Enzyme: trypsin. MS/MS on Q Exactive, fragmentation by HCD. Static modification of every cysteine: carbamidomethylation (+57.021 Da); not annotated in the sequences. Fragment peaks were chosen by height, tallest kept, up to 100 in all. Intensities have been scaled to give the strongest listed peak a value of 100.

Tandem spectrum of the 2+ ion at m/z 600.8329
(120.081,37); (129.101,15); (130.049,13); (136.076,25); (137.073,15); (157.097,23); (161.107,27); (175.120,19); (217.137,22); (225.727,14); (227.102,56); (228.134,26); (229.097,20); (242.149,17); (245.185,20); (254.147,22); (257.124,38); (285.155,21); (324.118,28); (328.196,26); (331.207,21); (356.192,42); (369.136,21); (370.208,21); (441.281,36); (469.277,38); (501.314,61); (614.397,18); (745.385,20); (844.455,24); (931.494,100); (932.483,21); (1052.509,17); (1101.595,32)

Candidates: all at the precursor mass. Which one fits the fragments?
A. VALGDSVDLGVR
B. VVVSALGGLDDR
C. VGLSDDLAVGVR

The answer is C, VGLSDDLAVGVR. How many b and y ions match? 3 for A, 3 for B and 8 for C.

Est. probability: 99%
Peak assignments:
ion	m/z
y1	175.120
y3	331.207
y5	501.314
y6	614.397
y8	844.455
y9	931.494
y11	1101.595
b2	157.097
a2	129.101
AVG internal	228.134